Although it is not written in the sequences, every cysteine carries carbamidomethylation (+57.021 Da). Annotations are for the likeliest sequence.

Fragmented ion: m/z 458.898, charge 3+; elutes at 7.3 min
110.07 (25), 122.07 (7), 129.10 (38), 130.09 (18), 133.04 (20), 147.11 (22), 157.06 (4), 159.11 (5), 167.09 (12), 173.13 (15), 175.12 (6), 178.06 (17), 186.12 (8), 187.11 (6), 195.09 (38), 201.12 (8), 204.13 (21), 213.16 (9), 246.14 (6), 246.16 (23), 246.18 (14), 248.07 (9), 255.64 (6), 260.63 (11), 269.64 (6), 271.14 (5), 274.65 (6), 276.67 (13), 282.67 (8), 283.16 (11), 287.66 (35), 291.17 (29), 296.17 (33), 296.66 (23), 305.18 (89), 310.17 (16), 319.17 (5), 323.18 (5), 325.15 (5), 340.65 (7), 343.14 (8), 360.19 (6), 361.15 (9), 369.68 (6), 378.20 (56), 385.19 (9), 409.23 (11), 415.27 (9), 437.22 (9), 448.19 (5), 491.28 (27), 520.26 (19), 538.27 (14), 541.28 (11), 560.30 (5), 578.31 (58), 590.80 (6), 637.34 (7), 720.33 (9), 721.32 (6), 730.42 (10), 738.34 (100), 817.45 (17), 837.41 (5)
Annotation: 147.11 [y1], 204.13 [y2], 291.17 [y3], 378.20 [y4], 491.28 [y5], 578.31 [y6], 738.34 [y7], 369.68 [y7 2+], 837.41 [y8], 590.80 [y11 2+], 195.09 [b2], 323.18 [b3], 437.22 [b4], 538.27 [b5], 269.64 [b5 2+], 637.34 [b6], 319.17 [b6 2+], 129.10 [y1-H2O], 130.09 [y1-NH3], 186.12 [y2-H2O], 187.11 [y2-NH3], 360.19 [y4-H2O], 560.30 [y6-H2O], 720.33 [y7-H2O], 721.32 [y7-NH3], 520.26 [b5-H2O], 260.63 [b5-H2O 2+], 310.17 [b6-H2O 2+], 167.09 [a2], 409.23 [a4], 173.13 [int TV-CO], 201.12 [int TV], 248.07 [int CS], 343.14 [int TVC-H2O], 361.15 [int TVC], 448.19 [int TVCS], 110.07 [imm(H)], 133.04 [imm(C(cam))]
Assignment: GHKNTVCSLSSGK (near certain, 99%)
Modified residues: only the fixed ones | Chemical formula: C55H95N19O20S | Explained intensity: 64% | Bond coverage: 11 of 12 | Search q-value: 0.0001 | Observed mass: 1373.672 Da | Residues the ladder does not order: G1-H2

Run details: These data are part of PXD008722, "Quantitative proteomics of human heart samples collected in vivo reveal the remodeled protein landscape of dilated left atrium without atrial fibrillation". The sample derives from Homo sapiens. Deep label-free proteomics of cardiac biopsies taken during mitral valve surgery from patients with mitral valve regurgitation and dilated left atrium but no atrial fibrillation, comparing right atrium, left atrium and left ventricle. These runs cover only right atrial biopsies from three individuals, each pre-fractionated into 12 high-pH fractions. Sample details: material: right atrium biopsy; clinical group: mitral valve regurgitation; fraction: 3. Enzyme: trypsin. These are HCD spectra acquired on Q Exactive.